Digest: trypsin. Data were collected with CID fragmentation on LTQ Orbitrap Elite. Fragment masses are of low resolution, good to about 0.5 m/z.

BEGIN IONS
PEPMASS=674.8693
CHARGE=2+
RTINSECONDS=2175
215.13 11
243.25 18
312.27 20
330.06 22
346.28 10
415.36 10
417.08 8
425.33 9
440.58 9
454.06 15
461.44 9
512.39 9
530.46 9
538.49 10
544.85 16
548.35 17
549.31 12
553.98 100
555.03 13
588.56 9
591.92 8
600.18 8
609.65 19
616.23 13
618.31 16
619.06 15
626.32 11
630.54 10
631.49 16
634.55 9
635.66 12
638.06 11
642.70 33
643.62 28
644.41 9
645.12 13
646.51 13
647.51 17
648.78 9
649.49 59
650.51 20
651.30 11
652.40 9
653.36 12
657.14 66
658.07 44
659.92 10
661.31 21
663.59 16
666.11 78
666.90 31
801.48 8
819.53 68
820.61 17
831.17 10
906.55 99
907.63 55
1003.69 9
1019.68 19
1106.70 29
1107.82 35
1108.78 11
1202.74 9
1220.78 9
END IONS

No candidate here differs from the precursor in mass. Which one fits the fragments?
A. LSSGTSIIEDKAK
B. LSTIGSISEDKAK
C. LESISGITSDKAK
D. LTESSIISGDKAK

C, LESISGITSDKAK. Looking at matched b and y ions, we get 6 for A, 6 for B, 17 for C and 8 for D.

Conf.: near certain
Peak annotations:
215.13,a2
243.25,b2
312.27,b3-H2O
346.28,y3
415.36,a4
425.33,b4-H2O
454.06,y9++
461.44,y4
512.39,b5-H2O
530.46,b5 or y5-H2O
548.35,y5
553.98,y11++
649.49,y6
650.51,y6 M+1
666.11,precursor-H2O++
801.48,b8
819.53,y8
820.61,y8 M+1
906.55,y9
907.63,y9 M+1
1003.69,b10
1019.68,y10
1106.70,y11
1202.74,b12